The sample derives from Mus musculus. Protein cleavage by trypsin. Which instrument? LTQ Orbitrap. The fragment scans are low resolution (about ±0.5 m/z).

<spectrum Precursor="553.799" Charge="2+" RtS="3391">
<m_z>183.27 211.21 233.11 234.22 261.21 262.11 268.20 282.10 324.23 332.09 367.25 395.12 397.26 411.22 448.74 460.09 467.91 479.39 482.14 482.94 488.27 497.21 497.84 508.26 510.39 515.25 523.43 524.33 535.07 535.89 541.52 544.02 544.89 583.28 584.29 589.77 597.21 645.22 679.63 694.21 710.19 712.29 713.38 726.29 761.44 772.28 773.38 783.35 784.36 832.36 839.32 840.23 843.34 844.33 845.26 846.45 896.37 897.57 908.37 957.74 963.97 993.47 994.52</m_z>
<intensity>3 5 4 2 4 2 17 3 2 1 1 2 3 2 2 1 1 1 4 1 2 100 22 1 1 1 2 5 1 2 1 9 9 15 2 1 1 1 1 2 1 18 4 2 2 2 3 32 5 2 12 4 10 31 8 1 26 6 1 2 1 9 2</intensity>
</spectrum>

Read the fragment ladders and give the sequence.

Neutral mass 1105.583 Da (precursor m/z 553.799, 2+).

In the y series, reading runs from the C-terminus and begins at water plus a proton (19.018):
y 268.20: +249.18 = a gap, left open
y 397.26: +129.06 = E
y 583.28: +186.02 = W
y 712.29: +129.01 = E
y 783.35: +71.06 = A
y 896.37: +113.02 = L/I
y 993.47: +97.10 = P
What remains between the final y ion and the whole peptide (MH+)? 113.12 = L/I

b series, N-terminal end first, starting from the mass of a proton (1.007):
b2 211.21: +210.20 = perhaps L/I + P (order unknown)
b4 395.12: +183.91 = perhaps A + L/I, or P + S (order unknown)
b5 524.33: +129.21 = E
b7 839.32: +314.99 = perhaps E + W (order unknown)
Subtract the last b ion from the whole peptide (MH+, less water): 249.26 = a gap, left open

Combined: LPLAEWE<249.18>. These steps give only the mass of each gap. Each L may be isoleucine.

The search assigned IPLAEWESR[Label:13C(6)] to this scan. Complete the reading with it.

SR[Label:13C(6)] accounts for the 249.18 gap (calc. 249.153).
Whole peptide: calculated 1105.586 Da, measured 1105.583.

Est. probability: 99%
Assigned peaks:
183.27  a2
211.21  b2
268.20  y2
395.12  b4
397.26  y3
488.27  y8-H2O++
497.21  y8++
524.33  b5
583.28  y4
584.29  y4 iso1
712.29  y5
713.38  y5 iso1
783.35  y6
784.36  y6 iso1
839.32  b7
840.23  b7 iso1
896.37  y7
897.57  y7 iso1
993.47  y8
994.52  y8 iso1